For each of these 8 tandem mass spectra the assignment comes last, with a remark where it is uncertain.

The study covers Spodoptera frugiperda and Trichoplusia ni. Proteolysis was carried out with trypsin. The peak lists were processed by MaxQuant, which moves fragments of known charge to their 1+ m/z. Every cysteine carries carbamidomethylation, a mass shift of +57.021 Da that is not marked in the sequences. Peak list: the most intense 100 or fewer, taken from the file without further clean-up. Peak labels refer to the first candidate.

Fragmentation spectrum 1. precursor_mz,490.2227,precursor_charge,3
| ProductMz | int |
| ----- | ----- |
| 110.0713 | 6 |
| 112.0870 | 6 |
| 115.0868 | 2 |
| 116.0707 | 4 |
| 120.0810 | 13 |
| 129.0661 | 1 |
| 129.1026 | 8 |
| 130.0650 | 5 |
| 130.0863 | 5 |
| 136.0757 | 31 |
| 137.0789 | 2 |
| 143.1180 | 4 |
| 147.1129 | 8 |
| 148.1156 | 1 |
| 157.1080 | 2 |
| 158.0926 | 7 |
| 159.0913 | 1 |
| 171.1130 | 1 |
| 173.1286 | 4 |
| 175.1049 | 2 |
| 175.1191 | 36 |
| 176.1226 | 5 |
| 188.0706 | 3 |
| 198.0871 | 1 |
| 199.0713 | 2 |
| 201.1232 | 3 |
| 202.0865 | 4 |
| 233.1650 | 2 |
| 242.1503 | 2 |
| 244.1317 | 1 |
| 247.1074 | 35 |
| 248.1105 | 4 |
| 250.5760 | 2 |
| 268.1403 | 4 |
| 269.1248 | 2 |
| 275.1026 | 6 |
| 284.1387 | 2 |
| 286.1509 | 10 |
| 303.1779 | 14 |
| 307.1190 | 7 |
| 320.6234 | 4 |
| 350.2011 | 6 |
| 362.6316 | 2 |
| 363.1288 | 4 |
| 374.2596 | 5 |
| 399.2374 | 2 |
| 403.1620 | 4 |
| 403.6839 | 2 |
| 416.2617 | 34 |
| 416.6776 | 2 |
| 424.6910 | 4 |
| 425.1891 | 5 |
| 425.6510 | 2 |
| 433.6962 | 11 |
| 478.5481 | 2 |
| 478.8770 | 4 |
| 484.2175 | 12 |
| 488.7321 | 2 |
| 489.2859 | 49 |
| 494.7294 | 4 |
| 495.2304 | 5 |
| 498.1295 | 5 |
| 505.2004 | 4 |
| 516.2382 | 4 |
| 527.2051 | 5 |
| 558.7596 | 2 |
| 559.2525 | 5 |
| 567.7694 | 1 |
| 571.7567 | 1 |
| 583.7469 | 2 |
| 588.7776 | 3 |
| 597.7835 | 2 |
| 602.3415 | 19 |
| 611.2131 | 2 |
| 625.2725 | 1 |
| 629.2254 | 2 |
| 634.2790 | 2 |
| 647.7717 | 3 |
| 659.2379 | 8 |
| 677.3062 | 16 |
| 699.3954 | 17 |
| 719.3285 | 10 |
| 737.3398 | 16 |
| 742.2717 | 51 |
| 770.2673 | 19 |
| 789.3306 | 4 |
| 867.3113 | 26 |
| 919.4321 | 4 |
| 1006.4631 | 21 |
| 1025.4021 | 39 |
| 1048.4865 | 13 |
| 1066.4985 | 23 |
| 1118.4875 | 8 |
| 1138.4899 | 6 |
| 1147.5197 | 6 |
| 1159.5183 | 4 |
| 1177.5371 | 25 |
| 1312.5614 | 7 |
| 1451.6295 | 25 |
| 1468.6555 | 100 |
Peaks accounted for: 1468.6555 parent | 175.1191 y1 | 1006.4631 b8 | 677.3062 b5 | 303.1779 y2 | 484.2175 parent-H2O^3 | 286.1509 y2-NH3 | 1312.5614 y10 | 158.0926 y1-NH3 | 112.0870 imm R-NH3 | 176.1226 y1 isotope | 495.2304 b8-NH3^2 | 919.4321 b7 | 789.3306 b6-NH3 | 494.7294 b8-H2O^2 | 647.7717 b10^2 | 201.1232 b3^2 | 157.1080 y1-H2O | 583.7469 b9^2 | 403.6839 b6^2
Leading candidate: RIMEM(+15.99)ELSCQR [toss-up] / RIM(+15.99)EMELSCQR [long shot]
Too few site-determining ions to place the modification firmly.

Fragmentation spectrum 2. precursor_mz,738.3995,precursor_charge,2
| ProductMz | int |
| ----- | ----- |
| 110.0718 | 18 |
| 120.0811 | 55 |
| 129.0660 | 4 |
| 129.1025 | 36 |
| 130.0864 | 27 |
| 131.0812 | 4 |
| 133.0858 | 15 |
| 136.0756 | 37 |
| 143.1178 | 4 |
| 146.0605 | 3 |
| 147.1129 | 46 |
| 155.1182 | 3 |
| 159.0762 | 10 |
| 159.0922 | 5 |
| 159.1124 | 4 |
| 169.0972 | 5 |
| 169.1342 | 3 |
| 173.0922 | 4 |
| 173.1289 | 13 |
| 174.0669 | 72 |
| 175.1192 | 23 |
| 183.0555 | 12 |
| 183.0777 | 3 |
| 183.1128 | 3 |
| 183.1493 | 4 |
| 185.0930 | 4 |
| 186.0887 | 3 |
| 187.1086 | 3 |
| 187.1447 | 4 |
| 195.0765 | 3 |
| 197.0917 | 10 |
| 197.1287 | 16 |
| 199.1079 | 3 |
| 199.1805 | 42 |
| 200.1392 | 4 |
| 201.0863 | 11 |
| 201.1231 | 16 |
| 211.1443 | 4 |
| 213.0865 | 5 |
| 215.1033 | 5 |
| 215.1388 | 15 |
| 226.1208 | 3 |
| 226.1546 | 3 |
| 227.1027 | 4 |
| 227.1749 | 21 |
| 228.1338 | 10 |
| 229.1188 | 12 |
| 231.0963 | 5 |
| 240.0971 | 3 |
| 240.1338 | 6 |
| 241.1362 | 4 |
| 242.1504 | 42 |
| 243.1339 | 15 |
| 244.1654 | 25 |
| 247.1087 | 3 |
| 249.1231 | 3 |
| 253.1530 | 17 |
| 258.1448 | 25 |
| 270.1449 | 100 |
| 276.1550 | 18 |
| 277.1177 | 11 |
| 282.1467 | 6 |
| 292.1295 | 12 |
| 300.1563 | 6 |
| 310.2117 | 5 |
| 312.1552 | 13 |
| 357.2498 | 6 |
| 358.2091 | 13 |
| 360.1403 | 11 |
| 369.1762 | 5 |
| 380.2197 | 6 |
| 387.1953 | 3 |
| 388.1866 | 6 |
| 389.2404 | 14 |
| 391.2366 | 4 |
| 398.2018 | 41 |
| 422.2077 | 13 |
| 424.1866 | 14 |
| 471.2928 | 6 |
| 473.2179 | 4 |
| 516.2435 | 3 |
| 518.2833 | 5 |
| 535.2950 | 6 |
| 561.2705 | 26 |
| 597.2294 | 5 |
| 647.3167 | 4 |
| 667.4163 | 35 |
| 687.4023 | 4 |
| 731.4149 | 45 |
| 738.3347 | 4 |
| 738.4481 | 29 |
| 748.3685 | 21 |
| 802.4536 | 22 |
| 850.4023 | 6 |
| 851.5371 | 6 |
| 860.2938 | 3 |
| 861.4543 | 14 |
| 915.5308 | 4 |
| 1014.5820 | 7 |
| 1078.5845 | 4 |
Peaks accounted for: 270.1449 b3 | 147.1129 y1 | 731.4149 y6 | 242.1504 a3 | 398.2018 b4 | 136.0756 imm Y | 129.1025 y1-H2O | 667.4163 y6-CH4SO | 738.4481 y7-CH4SO | 130.0864 y1-NH3 | 561.2705 b5 | 258.1448 y2-NH3 | 802.4536 y7 | 422.2077 y3 | 358.2091 y3-CH4SO | 471.2928 y4-CH4SO | 851.5371 y8-CH4SO | 535.2950 y4 | 310.2117 int(PVL) | 1078.5845 y9 | 915.5308 y8 | 129.0660 a2
Leading candidate: (+27.99)-GALQYLAPVLM(+15.99)QK [very likely]

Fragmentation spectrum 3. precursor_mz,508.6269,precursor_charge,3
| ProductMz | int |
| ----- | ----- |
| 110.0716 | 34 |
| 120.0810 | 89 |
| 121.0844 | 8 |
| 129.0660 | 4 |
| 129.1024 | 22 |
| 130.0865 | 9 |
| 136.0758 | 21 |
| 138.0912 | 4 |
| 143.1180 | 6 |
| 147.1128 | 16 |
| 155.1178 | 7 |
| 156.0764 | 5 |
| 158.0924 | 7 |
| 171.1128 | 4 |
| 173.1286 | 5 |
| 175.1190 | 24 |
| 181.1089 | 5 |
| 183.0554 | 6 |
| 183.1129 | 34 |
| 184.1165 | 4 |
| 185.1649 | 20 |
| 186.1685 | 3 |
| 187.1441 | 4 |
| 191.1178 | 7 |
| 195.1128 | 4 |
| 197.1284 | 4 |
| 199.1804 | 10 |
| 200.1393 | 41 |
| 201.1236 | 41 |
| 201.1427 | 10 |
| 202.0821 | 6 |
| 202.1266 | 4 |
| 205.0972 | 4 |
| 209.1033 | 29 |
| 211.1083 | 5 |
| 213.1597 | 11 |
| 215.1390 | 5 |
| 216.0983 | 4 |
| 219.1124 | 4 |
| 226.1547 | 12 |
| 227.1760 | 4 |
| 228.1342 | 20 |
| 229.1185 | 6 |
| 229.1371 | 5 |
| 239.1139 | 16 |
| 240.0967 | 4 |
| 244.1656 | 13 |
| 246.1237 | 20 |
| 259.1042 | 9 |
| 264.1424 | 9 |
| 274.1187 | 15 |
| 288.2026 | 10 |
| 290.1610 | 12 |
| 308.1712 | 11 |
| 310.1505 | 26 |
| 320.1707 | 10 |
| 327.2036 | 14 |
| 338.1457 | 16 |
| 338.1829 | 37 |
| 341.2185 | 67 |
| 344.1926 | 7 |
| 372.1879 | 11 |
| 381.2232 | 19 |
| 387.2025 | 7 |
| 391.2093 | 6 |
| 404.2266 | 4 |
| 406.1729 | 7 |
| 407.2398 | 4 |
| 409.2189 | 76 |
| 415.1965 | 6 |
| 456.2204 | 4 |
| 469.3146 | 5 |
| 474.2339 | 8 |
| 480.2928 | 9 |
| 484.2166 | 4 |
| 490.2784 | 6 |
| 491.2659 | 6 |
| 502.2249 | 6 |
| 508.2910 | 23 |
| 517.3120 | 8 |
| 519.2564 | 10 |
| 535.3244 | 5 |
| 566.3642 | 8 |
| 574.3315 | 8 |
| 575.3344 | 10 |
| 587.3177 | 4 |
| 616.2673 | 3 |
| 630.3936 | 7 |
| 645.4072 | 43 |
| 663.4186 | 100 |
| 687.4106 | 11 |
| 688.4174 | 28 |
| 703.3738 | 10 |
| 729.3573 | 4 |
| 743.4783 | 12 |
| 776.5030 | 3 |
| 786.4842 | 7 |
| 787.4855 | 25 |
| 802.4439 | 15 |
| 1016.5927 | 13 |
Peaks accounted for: 663.4186 y6 | 120.0810 imm F | 341.2185 y3 | 201.1236 a2 | 508.2910 parent^3 | 129.1024 y1-H2O | 147.1128 y1 | 244.1656 y2 | 226.1547 y2-H2O | 372.1879 int(GSNL) | 259.1042 int(GSN) | 130.0865 y1-NH3 | 517.3120 int(PPKPP) | 566.3642 y5 | 121.0844 imm F isotope | 406.1729 int(FGSN) | 502.2249 b5-H2O | 229.1185 b2 | 415.1965 b4-H2O | 211.1083 b2-H2O | 469.3146 y4 | 171.1128 y3^2 | 729.3573 b7-H2O | 202.1266 a2 isotope | 776.5030 y7 | 616.2673 b6-H2O
Leading candidate: EVFGSNLIPPKPPK at M+1 [near certain]

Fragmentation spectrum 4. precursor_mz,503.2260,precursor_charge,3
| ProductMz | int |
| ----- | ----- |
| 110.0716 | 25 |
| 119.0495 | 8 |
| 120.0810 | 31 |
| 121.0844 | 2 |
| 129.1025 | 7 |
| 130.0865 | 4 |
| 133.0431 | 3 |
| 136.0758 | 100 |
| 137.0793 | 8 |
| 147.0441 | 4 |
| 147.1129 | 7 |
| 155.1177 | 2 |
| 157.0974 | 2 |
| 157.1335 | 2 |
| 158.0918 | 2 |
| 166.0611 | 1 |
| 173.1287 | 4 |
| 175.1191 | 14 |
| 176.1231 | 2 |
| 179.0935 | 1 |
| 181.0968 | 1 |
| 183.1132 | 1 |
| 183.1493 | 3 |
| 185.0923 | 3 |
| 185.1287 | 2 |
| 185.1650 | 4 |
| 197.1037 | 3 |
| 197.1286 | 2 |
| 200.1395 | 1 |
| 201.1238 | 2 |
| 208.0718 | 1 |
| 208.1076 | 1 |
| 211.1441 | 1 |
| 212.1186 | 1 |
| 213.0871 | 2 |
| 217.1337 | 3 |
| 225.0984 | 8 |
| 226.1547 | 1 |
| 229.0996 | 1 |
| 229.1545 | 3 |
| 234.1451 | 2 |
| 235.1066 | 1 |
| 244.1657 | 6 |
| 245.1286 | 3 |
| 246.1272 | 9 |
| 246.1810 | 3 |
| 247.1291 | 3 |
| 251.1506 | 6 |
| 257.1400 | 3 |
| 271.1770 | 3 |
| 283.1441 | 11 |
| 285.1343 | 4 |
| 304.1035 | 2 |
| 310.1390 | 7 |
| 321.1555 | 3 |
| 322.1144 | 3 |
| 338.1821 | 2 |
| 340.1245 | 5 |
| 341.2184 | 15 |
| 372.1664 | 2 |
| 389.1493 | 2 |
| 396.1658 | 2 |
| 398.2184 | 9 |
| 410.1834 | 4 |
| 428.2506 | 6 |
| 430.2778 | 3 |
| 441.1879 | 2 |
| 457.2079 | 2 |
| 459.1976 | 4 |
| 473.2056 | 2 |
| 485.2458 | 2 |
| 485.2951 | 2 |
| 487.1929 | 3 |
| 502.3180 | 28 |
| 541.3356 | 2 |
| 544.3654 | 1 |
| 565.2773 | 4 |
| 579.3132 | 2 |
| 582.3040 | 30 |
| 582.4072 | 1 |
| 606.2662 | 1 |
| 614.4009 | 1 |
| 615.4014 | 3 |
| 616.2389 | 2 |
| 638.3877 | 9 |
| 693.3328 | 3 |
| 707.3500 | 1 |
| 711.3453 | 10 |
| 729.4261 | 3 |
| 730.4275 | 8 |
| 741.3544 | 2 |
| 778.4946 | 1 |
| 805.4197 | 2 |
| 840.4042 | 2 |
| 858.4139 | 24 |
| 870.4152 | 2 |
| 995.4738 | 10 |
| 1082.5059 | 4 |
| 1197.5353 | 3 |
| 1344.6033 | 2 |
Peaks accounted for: 136.0758 imm Y | 120.0810 imm F | 582.3040 y4 | 110.0716 imm H | 858.4139 y6 | 175.1191 y1 | 283.1441 a2 | 711.3453 y5 | 995.4738 y7 | 225.0984 int(SH) | 137.0793 imm Y isotope | 340.1245 int(DSH) | 1082.5059 y8 | 565.2773 y4-NH3 | 285.1343 int(HF) | 245.1286 int(PF) | 487.1929 int(FDSH) | 322.1144 int(DSH-H2O) | 197.1037 int(SH-CO) | 693.3328 y5-H2O | 257.1400 int(HF-CO) | 217.1337 int(PF-CO) | 1197.5353 y9 | 321.1555 y2-NH3 | 158.0918 y1-NH3 | 372.1664 int(SHF) | 338.1821 y2 | 121.0844 imm F isotope | 485.2458 y3 | 1344.6033 y10 | 840.4042 y6-H2O | 176.1231 y1 isotope
Leading candidate: YFDSHFEPFYR [near certain]

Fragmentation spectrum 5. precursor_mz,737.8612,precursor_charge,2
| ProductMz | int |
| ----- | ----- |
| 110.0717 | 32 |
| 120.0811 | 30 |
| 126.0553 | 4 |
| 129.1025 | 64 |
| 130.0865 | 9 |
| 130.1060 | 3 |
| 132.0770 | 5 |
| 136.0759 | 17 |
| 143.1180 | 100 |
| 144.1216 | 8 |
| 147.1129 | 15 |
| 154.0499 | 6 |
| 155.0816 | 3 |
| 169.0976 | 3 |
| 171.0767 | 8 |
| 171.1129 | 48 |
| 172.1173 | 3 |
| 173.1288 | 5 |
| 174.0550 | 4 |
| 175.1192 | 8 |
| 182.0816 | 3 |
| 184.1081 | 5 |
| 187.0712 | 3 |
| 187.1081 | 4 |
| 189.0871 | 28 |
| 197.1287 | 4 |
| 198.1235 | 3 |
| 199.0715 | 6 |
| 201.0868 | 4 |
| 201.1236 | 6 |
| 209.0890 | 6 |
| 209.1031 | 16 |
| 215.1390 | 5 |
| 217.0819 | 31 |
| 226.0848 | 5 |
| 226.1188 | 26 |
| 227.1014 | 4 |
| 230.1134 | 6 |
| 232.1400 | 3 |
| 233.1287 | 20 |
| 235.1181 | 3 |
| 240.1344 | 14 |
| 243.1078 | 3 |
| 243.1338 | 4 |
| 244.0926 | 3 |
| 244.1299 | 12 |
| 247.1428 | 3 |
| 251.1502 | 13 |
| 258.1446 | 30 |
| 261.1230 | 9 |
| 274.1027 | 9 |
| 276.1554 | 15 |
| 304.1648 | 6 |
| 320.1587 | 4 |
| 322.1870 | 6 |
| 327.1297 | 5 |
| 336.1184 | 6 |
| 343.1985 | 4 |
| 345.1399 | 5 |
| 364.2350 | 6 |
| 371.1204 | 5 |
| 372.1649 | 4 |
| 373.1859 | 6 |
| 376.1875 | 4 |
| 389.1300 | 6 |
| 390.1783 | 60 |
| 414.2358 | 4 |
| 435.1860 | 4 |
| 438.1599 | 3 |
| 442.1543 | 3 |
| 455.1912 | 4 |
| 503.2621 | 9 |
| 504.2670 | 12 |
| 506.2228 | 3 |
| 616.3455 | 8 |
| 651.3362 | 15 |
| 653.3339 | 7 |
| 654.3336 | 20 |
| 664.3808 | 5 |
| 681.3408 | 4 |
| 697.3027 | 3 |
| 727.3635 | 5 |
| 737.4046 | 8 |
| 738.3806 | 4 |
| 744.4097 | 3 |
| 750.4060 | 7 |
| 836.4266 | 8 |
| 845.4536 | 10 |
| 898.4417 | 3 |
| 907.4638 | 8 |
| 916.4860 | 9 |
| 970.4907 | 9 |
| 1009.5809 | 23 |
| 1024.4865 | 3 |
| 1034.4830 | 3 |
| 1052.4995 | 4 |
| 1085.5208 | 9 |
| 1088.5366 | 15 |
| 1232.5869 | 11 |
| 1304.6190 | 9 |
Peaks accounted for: 143.1180 a2 | 390.1783 y3 | 171.1129 b2 | 110.0717 imm H | 258.1446 b3 | 136.0759 imm Y | 1088.5366 y10 | 240.1344 b3-H2O | 845.4536 y7 | 274.1027 int(SEG) | 1304.6190 y12 | 503.2621 y4 | 916.4860 y8 | 616.3455 y5 | 144.1216 a2 isotope | 322.1870 int(LHA) | 364.2350 int(LLH) | 389.1300 int(SEGD) | 345.1399 int(GDAT) | 343.1985 int(TQL) | 372.1649 y3-H2O | 414.2358 int(ATQL) | 244.0926 int(GDA) | 172.1173 b2 isotope | 744.4097 y6 | 182.0816 y1
Leading candidate: AVSEGDATQLLHAY [near certain]

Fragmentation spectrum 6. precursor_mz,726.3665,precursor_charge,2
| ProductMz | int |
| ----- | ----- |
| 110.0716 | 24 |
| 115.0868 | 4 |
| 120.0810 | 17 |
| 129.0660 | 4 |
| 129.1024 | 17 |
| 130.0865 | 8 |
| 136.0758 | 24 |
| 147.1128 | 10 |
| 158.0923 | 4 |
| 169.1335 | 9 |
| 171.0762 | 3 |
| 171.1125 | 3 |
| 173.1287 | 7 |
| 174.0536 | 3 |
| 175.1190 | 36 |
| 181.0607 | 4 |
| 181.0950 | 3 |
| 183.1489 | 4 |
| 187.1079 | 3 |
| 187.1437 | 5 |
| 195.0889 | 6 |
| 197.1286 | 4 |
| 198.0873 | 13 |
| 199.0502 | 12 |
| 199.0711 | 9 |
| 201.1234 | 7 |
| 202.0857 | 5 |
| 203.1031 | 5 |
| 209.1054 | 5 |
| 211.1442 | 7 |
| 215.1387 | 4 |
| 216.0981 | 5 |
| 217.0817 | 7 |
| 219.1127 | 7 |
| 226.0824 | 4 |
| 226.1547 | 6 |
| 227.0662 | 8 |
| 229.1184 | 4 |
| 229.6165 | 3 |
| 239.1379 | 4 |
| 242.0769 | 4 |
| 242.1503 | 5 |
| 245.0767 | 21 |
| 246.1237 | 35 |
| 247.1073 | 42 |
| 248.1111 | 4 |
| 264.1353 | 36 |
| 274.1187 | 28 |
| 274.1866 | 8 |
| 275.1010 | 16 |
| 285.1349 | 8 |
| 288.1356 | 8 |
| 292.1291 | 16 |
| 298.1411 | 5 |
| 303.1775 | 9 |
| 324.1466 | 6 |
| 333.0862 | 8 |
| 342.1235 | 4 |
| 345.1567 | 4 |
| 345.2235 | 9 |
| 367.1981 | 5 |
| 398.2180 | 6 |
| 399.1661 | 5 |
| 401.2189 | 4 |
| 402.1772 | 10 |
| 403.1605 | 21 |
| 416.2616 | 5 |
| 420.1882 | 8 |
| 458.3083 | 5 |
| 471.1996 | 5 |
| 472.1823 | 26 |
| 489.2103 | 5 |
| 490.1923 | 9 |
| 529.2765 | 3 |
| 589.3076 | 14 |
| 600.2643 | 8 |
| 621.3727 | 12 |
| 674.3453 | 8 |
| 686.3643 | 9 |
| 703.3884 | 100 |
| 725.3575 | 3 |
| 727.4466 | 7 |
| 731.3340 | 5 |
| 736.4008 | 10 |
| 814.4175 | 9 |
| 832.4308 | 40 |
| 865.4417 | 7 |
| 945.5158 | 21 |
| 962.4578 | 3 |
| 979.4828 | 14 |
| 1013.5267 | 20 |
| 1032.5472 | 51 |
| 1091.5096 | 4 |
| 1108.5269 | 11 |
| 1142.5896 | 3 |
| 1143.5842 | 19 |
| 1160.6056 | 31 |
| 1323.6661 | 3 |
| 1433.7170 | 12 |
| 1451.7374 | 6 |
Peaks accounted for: 703.3884 y5 | 1032.5472 y8 | 832.4308 y6 | 264.1353 a2 | 175.1190 y1 | 1160.6056 y9 | 274.1187 b2-H2O | 136.0758 imm Y | 403.1605 b3-NH3 | 945.5158 y7 | 1143.5842 y9-NH3 | 292.1291 b2 | 275.1010 b2-NH3 | 589.3076 y4-NH3 | 198.0873 int(QS-H2O) | 402.1772 b3-H2O | 303.1775 y2 | 686.3643 y5-NH3 | 814.4175 y6-H2O | 490.1923 b4-NH3 | 288.1356 int(PW(+3.99)) | 420.1882 b3 | 173.1287 int(SI-CO) | 201.1234 int(SI) | 416.2616 y3 | 216.0981 int(QS) | 489.2103 b4-H2O | 731.3340 b6-H2O | 242.1503 int(LQ) | 401.2189 int(PW(+3.99)L) | 158.0923 y1-NH3 | 1142.5896 y9-H2O | 1323.6661 y10 | 529.2765 int(PW(+3.99)LQ)
Leading candidate: QYQSIEPW(+3.99)LQR [very likely]

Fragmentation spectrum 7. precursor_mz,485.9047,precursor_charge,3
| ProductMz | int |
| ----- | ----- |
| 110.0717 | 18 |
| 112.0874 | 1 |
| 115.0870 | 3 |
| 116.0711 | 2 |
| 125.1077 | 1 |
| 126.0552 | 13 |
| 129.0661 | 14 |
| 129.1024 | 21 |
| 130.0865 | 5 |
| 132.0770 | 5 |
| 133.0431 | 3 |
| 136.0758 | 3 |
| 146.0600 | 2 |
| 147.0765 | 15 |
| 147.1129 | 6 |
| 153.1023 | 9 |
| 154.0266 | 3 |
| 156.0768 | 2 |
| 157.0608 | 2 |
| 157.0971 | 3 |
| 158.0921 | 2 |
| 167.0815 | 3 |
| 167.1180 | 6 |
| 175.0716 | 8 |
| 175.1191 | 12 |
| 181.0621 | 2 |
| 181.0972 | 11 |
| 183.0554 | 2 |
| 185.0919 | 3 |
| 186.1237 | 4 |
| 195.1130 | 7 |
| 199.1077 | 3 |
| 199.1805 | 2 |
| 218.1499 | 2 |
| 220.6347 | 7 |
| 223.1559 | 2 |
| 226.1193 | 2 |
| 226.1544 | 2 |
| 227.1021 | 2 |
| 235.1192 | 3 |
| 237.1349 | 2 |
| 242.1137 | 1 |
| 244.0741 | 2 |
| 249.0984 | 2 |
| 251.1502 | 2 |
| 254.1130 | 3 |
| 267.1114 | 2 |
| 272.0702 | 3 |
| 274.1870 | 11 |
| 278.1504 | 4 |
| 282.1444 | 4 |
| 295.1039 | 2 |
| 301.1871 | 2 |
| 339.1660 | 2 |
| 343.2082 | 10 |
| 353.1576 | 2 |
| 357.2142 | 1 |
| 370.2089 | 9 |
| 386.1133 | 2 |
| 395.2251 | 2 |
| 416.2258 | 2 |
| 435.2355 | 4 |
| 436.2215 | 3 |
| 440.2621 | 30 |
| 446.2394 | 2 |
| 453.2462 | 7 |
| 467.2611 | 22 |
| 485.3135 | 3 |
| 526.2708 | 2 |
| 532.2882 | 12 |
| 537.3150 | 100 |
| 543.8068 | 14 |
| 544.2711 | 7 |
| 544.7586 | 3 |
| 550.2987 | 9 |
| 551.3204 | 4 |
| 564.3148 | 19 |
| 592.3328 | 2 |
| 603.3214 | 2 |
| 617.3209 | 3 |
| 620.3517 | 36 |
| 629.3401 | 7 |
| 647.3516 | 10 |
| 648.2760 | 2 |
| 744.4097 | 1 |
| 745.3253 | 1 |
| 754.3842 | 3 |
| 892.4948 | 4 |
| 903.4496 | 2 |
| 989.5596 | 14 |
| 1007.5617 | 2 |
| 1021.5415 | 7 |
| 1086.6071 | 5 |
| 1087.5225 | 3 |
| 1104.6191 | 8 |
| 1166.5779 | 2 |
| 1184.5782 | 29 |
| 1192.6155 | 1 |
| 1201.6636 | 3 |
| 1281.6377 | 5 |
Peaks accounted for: 537.3150 y5 | 620.3517 y6-H3PO4 | 440.2621 y4 | 1184.5782 y11 | 467.2611 int(PPSGK) | 564.3148 int(PPPSGK) | 147.0765 a2 | 543.8068 y11-H3PO4^2 | 989.5596 y10-H3PO4 | 175.1191 y1 | 343.2082 y3 | 370.2089 int(PSGK) | 175.0716 b2 | 195.1130 int(PP) | 220.6347 y4^2 | 544.2711 y10^2 | 453.2462 parent-H3PO4^3 | 167.1180 int(PP-CO) | 1281.6377 y12 | 1086.6071 y11-H3PO4 | 282.1444 int(SPP) | 186.1237 int(GK) | 892.4948 y9-H3PO4 | 157.0971 int(SP-CO) | 185.0919 int(SP) | 254.1130 b3-H2O | 167.0815 int(SP-H2O) | 436.2215 int(PPPSG) | 1087.5225 y10 | 648.2760 int(PPSGKT(+79.97)) | 158.0921 y1-NH3 | 339.1660 int(PPSG) | 592.3328 y12-H3PO4^2 | 157.0608 b2-H2O | 1166.5779 y11-H2O | 903.4496 y8 | 112.0874 imm R-NH3 | 242.1137 int(PSG)
Leading candidate: SSPPPSGKT(+79.97)PPPAR [near certain]

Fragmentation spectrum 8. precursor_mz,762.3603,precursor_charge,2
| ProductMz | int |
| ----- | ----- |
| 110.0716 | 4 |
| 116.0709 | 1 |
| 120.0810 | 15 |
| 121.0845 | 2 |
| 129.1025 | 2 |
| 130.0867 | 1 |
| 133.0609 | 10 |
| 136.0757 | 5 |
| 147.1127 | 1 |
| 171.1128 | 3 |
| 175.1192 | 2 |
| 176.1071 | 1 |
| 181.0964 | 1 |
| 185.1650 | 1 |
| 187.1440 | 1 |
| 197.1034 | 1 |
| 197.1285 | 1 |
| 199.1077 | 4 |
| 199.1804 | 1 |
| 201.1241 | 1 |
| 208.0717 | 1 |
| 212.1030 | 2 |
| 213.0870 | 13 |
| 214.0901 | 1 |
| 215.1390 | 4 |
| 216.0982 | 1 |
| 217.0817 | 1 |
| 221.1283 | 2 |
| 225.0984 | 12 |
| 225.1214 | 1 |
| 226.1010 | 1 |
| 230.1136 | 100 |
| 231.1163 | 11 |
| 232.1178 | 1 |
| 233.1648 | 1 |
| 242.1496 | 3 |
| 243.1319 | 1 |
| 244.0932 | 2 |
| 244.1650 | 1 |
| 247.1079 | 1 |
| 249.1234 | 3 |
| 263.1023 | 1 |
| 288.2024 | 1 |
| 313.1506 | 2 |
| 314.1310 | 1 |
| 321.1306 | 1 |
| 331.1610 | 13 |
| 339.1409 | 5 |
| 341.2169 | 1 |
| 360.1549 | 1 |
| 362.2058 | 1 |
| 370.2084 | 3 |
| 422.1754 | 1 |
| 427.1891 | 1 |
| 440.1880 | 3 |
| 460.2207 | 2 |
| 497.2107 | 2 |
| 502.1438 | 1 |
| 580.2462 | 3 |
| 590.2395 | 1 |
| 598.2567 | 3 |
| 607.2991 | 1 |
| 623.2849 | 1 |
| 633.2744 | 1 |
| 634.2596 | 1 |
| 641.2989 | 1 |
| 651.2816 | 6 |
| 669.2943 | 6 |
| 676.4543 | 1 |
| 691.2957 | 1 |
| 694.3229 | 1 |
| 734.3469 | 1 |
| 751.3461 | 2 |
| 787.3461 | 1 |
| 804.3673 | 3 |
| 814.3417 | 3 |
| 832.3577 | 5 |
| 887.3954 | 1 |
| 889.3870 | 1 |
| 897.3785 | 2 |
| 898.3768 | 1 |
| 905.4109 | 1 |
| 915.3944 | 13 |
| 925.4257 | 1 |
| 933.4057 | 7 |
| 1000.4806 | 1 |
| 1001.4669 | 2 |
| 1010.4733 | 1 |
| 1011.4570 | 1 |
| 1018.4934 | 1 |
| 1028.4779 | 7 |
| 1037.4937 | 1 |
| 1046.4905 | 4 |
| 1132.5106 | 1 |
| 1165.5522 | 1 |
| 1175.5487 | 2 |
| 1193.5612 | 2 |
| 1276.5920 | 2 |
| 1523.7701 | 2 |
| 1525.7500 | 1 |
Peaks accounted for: 230.1136 y2 | 120.0810 imm F | 915.3944 b9-H2O | 213.0870 y2-NH3 | 331.1610 y3 | 225.0984 b2 | 231.1163 y2 isotope | 133.0609 y1 | 933.4057 b9 | 1028.4779 b10-H2O | 669.2943 b7 | 651.2816 b7-H2O | 832.3577 b8 | 136.0757 imm Y | 339.1409 b3 | 1046.4905 b10 | 215.1390 int(TL) | 199.1077 int(TP) | 110.0716 imm H | 580.2462 b6-H2O | 440.1880 b4 | 814.3417 b8-H2O | 598.2567 b6 | 249.1234 int(FT) | 171.1128 int(TP-CO) | 804.3673 a8 | 460.2207 y4-H2O | 1193.5612 b11 | 1276.5920 b12-H2O | 497.2107 b5 | 313.1506 y3-H2O | 221.1283 int(FT-CO) | 1175.5487 b11-H2O | 212.1030 y2-H2O | 121.0845 imm F isotope | 232.1178 y2 2nd isotope | 214.0901 y2-NH3 isotope | 362.2058 int(TLF) | 197.1285 int(TL-H2O) | 1018.4934 a10 | 641.2989 a7 | 216.0982 int(NT) | 226.1010 b2 isotope | 197.1034 a2 | 187.1440 int(TL-CO) | 321.1306 b3-H2O | 1010.4733 y9-NH3 | 905.4109 a9 | 181.0964 int(TP-H2O) | 314.1310 y3-NH3 | 422.1754 b4-H2O
Leading candidate: SHNTGTAYTLFTPN [near certain]